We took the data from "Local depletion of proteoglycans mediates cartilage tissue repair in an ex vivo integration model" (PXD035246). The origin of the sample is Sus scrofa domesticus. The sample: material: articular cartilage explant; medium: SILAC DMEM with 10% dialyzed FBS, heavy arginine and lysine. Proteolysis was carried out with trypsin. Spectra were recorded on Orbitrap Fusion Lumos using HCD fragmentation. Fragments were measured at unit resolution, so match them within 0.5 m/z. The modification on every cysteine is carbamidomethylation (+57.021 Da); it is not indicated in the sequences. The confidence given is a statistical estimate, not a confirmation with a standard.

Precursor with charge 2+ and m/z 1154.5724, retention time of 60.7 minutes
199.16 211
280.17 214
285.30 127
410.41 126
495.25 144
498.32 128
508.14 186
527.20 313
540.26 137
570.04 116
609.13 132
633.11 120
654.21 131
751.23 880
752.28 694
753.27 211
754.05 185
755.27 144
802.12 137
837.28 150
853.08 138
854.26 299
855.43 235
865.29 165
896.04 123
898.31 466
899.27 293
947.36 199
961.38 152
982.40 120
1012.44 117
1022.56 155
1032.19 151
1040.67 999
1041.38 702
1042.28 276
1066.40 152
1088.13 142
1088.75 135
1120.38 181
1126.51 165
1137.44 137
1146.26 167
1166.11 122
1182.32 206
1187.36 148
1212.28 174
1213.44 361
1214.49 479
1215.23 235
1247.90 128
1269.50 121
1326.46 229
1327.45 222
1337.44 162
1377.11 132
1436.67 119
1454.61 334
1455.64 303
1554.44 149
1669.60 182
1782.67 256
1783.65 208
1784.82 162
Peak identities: 540.26 = y4; 654.21 = y5 +N; 751.23 = y6 +P; 898.31 = y7 +F; 1126.51 = y9 +DL; 1213.44 = y10 +S; 1326.46 = y11 +L; 1454.61 = y12 +Q; 1782.67 = y15 +NDV; 1040.67 = y18++ +PTV; 755.27 = b7; 854.26 = b8 +V; 982.40 = b9 +Q; 508.14 = b5-H2O; 837.28 = b8-NH3; 1269.50 = a12; 899.27 = y7 iso1; 1327.45 = y11 iso1; 1455.64 = y12 iso1; 1783.65 = y15 iso1
Best candidate: VEPTVNDVQLSDLFPNTEYK (prob. 0.99)
Modifications: none
Formula: C103H158N24O36
Calculated monoisotopic mass: 2307.1271 Da
Mass error: +1.4 ppm
Backbone bonds with an ion: 11 of 19
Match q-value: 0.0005